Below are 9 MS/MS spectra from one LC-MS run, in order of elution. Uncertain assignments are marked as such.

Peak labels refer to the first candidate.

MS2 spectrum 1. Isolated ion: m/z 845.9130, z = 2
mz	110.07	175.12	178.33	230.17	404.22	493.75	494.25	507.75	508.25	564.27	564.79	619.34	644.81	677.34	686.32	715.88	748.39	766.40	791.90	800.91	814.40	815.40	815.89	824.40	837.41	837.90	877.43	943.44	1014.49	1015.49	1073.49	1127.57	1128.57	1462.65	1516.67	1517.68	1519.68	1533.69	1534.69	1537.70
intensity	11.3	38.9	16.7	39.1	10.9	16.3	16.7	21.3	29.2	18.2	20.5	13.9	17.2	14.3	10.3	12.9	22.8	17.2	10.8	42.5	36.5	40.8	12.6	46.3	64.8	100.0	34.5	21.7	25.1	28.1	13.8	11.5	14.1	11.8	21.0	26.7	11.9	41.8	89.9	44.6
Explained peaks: 837.41 precursor-17^2 | 230.17 intact tag | 175.12 y1 | 814.40 y6 | 877.43 b5 | 1015.49 b6 13C | 1014.49 b6 | 748.39 b4 | 943.44 y7 | 507.75 b6^2 | 677.34 y5 | 1128.57 b7 13C | 619.34 b3 | 1127.57 b7 | 110.07 immonium H | 404.22 y3
Best hit: C[+57.0215]TK[+229.1629]EEHLC[+57.0215]TQR (confidence 99%)
Mods: carbamidomethylation on C1, a TMT 6/10/11-plex tag on K3 and carbamidomethylation on C8
Precursor mass error: -0.9 ppm

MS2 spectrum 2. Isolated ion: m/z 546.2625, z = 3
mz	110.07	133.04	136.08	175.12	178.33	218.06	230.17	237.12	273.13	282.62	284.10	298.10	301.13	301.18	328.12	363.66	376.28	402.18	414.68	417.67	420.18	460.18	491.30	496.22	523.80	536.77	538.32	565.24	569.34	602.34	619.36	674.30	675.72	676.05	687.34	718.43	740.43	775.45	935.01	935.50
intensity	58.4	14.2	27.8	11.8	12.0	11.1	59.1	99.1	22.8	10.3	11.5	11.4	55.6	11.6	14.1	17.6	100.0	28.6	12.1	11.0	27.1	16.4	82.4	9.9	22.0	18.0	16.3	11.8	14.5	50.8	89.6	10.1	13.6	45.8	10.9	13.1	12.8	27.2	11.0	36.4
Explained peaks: 376.28 y1 | 237.12 a2 | 619.36 y3 | 491.30 y2 | 230.17 intact tag | 110.07 immonium H | 301.13 YH internal | 602.34 y3-17 | 402.18 b3 | 136.08 immonium Y | 775.45 y5 | 273.13 YH-28 internal | 536.77 y7^2 | 460.18 b7^2 | 133.04 immonium C(cam) | 718.43 y4 | 565.24 b4 | 301.18 y3-18^2 | 298.10 HC[+57.0215] internal | 218.06 C[+57.0215]G internal
Best hit: TYHYHC[+57.0215]GVQDK[+229.1629] (confidence 99%)
Mods: carbamidomethylation on C6 and a TMT 6/10/11-plex tag on K11
Precursor mass error: -0.6 ppm

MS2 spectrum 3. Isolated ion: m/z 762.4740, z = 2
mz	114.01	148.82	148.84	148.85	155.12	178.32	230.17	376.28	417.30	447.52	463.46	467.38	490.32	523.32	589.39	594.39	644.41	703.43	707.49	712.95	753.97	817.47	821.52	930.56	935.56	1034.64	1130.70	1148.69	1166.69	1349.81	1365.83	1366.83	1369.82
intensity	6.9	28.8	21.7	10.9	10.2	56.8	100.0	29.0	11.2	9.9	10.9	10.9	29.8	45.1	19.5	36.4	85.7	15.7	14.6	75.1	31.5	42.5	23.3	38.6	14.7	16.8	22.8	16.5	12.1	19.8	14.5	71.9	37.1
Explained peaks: 230.17 intact tag | 644.41 y7^2 | 712.95 y8^2 | 817.47 y5 | 930.56 y6 | 594.39 b3 | 753.97 precursor-17^2 | 490.32 y2 | 376.28 y1 | 821.52 b5 | 589.39 y3 | 1034.64 b7 | 1148.69 b8 | 703.43 y4 | 935.56 b6 | 707.49 b4
Best hit: VHK[+229.1629]INNVNK[+229.1629] (confidence 99%)
Mods: a TMT 6/10/11-plex tag on K3 and a TMT 6/10/11-plex tag on K9
Precursor mass error: -1.0 ppm

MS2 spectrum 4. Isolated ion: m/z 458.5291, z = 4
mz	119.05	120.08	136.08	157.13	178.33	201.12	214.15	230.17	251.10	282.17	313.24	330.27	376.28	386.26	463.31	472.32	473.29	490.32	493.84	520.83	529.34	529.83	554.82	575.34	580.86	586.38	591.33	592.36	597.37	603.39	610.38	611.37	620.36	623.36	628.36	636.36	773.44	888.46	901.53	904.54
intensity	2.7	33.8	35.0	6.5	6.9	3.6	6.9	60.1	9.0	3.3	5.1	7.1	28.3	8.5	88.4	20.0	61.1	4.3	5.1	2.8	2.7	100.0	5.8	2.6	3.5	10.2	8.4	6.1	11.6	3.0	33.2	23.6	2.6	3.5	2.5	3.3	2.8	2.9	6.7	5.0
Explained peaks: 529.83 b5^2 | 463.31 y2 | 473.29 b2 | 230.17 intact tag | 136.08 immonium Y | 120.08 immonium F | 610.38 y3 | 376.28 y1 | 611.37 b6^2 | 472.32 b4^2 | 586.38 b3 | 330.27 a1 | 592.36 y3-18 | 623.36 y6^2 | 636.36 K[+229.1629]DY internal | 888.46 y5 | 773.44 y4 | 520.83 b5-18^2
Best hit: K[+229.1629]DLK[+229.1629]DYFSK[+229.1629] (confidence 85%); or [+229.1629]-KDLK[+229.1629]DYFSK[+229.1629] (confidence 10%)
The peaks do not settle the modification site.
Mods: a TMT 6/10/11-plex tag on K1, a TMT 6/10/11-plex tag on K4 and a TMT 6/10/11-plex tag on K9
Precursor mass error: +0.7 ppm

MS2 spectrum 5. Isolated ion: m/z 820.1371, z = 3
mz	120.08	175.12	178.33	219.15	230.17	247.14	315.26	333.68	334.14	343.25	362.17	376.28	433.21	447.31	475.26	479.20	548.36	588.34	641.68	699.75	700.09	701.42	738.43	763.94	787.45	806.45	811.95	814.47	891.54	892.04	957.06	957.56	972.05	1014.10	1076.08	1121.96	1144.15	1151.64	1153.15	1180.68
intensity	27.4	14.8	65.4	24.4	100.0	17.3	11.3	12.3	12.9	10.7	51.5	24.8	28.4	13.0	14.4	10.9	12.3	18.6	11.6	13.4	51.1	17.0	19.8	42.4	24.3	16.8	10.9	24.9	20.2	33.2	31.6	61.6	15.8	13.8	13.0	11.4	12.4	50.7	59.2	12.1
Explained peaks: 230.17 intact tag | 957.56 y10^2 13C | 362.17 b3 | 892.04 y9^2 13C | 957.06 y10^2 | 433.21 b4 | 120.08 immonium F | 814.47 precursor-17^3 | 376.28 y1 | 219.15 a2 | 891.54 y9^2 | 247.14 b2 | 806.45 y5 | 699.75 y12^3 | 447.31 y2 | 334.14 FDA internal | 548.36 y3
Best hit: VFDAIMNFK[+229.1629]K[+229.1629]EETAK[+229.1629] (confidence 99%)
Mods: a TMT 6/10/11-plex tag on K9, a TMT 6/10/11-plex tag on K10 and a TMT 6/10/11-plex tag on K15
Precursor mass error: -0.6 ppm

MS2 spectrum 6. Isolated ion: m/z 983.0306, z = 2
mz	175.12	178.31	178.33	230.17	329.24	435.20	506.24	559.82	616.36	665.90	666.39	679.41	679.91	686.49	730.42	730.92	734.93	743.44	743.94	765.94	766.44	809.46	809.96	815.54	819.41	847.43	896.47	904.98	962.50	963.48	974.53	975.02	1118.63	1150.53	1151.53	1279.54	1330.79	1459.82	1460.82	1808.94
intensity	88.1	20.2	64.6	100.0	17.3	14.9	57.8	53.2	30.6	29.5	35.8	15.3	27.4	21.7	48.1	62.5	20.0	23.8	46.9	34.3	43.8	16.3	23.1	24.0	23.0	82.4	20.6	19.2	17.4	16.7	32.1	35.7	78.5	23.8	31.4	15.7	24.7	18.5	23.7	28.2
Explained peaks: 230.17 intact tag | 175.12 y1 | 847.43 y7 | 1118.63 b6 | 730.92 b9^2 13C | 506.24 y4 | 559.82 b6^2 | 730.42 b9^2 | 766.44 b10^2 13C | 666.39 b8^2 13C | 765.94 b10^2 | 974.53 precursor-17^2 | 1151.53 y10 13C | 616.36 b7^2 | 665.90 b8^2 | 1330.79 b8 | 815.54 b3 | 1150.53 y10 | 1460.82 b9 13C | 686.49 b2 | 1459.82 b9 | 329.24 b1 | 435.20 y3
Best hit: [+229.1629]-VK[+229.1629]EGMN[+0.9840]IVEAMER (confidence 99%)
Mods: a TMT 6/10/11-plex tag on the N-terminus, a TMT 6/10/11-plex tag on K2 and deamidation on N6
Precursor mass error: -0.5 ppm

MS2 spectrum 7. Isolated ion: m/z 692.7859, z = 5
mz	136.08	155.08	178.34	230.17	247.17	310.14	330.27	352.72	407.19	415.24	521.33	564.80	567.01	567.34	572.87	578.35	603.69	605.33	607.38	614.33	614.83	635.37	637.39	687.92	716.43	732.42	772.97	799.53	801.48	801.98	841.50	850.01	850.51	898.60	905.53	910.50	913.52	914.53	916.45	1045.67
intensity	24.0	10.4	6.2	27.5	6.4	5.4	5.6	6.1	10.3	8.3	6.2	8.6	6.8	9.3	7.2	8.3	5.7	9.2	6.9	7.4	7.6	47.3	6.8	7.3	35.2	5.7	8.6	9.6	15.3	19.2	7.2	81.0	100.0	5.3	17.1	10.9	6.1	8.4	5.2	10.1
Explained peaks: 850.51 y14^2 13C | 850.01 y14^2 | 635.37 b4 | 716.43 y11^2 | 230.17 intact tag | 136.08 immonium Y | 801.98 y13^2 13C | 905.53 y15-17^2 | 801.48 y13^2 | 155.08 GP internal | 407.19 PPPD internal | 1045.67 y7 | 799.53 y5 | 567.34 y14^3 13C | 605.33 b10-18^2 | 564.80 b9^2 | 772.97 y12^2 | 415.24 b6^2 | 578.35 b3 | 614.83 b10^2 13C | 614.33 b10^2 | 687.92 y10^2 | 572.87 y8^2 | 841.50 y14-17^2 | 607.38 a4 | 637.39 y9^2 | 567.01 y14^3 | 521.33 b2 | 732.42 b5 | 330.27 a1 | 310.14 PPD internal | 898.60 y6
Best hit: K[+229.1629]YGGPPPDSVYSGVQPGIGTEVFVGK[+229.1629]IPR (confidence 95%)
Mods: a TMT 6/10/11-plex tag on K1 and a TMT 6/10/11-plex tag on K26
Precursor mass error: -1.1 ppm

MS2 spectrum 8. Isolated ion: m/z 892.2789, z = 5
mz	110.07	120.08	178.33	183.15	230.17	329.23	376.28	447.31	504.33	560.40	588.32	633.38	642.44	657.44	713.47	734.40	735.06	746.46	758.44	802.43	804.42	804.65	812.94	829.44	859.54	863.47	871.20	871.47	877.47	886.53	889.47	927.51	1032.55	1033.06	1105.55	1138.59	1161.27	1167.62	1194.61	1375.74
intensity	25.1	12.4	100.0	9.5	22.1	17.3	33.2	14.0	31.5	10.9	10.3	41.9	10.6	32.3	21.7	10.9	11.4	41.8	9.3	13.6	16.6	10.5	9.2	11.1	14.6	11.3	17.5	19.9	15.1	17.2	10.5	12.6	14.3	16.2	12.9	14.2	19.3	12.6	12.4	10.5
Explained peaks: 633.38 y3 | 746.46 y4 | 376.28 y1 | 504.33 y2 | 110.07 immonium H | 230.17 intact tag | 871.47 b7-18 | 1033.06 b18^2 | 877.47 b15^2 | 859.54 y5 | 863.47 b23^3 | 889.47 b7 | 588.32 b4 | 812.94 b14^2
Best hit: [+229.1629]-EAASLTSLADSVHLQ[+0.9840]TPLHMAIAYNHPDVVSVILEQK[+229.1629] (confidence 45%); or [+229.1629]-EAASLTSLADSVHLQTPLHMAIAYN[+0.9840]HPDVVSVILEQK[+229.1629] (confidence 40%)

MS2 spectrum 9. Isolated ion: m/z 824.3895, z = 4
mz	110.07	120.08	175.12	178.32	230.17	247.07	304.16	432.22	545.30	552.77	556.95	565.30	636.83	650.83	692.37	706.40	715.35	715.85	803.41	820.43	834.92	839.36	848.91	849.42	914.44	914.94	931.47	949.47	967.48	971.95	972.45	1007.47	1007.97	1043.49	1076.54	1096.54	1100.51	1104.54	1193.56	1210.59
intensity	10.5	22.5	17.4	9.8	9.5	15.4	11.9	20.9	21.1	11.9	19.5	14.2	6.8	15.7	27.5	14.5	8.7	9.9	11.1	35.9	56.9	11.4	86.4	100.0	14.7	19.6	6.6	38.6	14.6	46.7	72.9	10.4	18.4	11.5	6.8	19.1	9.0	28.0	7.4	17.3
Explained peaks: 849.42 b13^2 13C | 848.91 b13^2 | 972.45 b15^2 13C | 971.95 b15^2 | 949.47 y7 | 820.43 y6 | 1104.54 b7 | 692.37 y5 | 120.08 immonium F | 545.30 y4 | 432.22 y3 | 914.94 b14^2 13C | 1096.54 y8 | 1007.97 b16^2 13C | 175.12 y1 | 1210.59 y9 | 650.83 b9^2 | 247.07 MD internal | 914.44 b14^2 | 967.48 b6 | 706.40 b4 | 304.16 y2 | 552.77 b7^2 | 803.41 y6-17 | 110.07 immonium H | 1007.47 b16^2 | 715.85 b10^2 13C | 230.17 intact tag | 715.35 b10^2 | 1193.56 y9-17 | 1076.54 a7 | 931.47 y7-18
Best hit: [+229.1629]-FTLDC[+57.0215]THPVED[-18.0106]GIMDAANFEQFLQER (confidence 80%)

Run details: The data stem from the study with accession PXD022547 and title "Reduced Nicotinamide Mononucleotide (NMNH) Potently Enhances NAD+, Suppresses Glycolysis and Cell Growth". The sample was taken from Homo sapiens. Sample details: material: cultured cells. Protein digestion was performed with trypsin. Spectra from Orbitrap Fusion Lumos, fragmentation method HCD.